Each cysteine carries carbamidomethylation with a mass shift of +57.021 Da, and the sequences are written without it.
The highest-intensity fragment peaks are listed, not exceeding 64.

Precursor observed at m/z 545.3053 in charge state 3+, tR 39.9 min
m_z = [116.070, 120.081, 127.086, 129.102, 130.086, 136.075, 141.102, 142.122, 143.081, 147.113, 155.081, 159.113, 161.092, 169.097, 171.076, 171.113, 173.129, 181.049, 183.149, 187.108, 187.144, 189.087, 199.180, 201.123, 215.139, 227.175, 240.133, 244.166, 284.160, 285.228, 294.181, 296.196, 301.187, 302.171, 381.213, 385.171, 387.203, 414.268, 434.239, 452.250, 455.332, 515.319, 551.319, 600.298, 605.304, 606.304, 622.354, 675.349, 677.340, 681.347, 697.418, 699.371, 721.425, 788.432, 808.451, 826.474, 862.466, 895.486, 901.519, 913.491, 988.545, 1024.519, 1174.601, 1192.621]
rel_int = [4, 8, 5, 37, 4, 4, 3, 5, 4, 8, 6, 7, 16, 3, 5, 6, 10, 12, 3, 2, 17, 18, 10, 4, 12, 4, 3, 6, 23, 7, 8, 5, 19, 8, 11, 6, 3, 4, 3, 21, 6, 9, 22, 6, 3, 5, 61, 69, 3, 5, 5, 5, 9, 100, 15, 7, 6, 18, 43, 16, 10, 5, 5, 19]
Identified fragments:
147.113,y1 +K
294.181,y2 +F
381.213,y3 +S
452.250,y4 +A
551.319,y5 +V
622.354,y6 +A
721.425,y7 +V
808.451,y8 +S
1192.621,y12
215.139,b2 +LT
697.418,b7
826.474,b8 +E
913.491,b9 +S
129.102,y1-H2O
130.086,y1-NH3
434.239,y4-H2O
1174.601,y12-H2O
296.196,b3-H2O
895.486,b9-H2O
187.144,a2
385.171,internal-PASE
120.081,immonium F
Rank 1: LTVKPASESVAVASFK, 90%
PTMs: none | Error: -8.9 ppm | Intensity explained: 40% | Backbone bonds with an ion: 11 of 15 | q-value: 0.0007

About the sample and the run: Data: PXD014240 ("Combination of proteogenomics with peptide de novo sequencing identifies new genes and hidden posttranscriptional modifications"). The sample comes from Sordaria macrospora. Protease: trypsin.